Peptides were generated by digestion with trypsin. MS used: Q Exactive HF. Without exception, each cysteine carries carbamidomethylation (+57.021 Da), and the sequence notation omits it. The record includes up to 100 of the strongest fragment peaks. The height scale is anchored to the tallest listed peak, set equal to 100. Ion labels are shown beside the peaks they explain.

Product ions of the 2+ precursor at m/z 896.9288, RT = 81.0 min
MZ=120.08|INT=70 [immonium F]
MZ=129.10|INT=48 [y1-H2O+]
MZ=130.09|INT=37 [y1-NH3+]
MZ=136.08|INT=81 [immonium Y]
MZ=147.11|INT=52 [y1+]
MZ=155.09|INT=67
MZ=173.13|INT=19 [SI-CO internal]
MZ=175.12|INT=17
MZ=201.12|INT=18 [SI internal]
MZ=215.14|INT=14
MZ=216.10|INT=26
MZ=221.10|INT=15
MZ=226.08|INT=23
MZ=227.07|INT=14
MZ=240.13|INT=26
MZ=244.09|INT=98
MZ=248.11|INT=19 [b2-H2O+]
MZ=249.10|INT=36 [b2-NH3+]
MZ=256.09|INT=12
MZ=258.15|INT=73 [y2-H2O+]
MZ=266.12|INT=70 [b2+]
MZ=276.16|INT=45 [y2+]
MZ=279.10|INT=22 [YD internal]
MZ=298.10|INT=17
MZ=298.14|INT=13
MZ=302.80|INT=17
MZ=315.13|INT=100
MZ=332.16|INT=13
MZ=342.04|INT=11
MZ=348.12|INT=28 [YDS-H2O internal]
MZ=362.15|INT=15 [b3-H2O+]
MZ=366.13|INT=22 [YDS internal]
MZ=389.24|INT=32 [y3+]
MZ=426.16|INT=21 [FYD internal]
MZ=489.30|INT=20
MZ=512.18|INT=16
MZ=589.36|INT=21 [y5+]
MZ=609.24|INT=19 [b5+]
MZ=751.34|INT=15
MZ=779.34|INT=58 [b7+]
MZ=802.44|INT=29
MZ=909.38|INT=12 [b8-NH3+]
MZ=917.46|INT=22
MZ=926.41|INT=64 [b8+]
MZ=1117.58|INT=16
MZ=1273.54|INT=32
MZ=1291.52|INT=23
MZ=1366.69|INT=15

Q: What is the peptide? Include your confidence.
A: HQNNDGLFYDSIIEK, confident, 99%

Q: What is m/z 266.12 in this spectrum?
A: m/z 266.12 corresponds to b2+, i.e. the first 2 residues (HQ), charge 1+.

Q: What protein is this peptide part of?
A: O antigen biosynthesis protein (PMI3193, B4F149, Proteus mirabilis), residues 64 to 78.

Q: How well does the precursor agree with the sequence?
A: The error is +0.2 ppm relative to the theoretical m/z of 896.9287.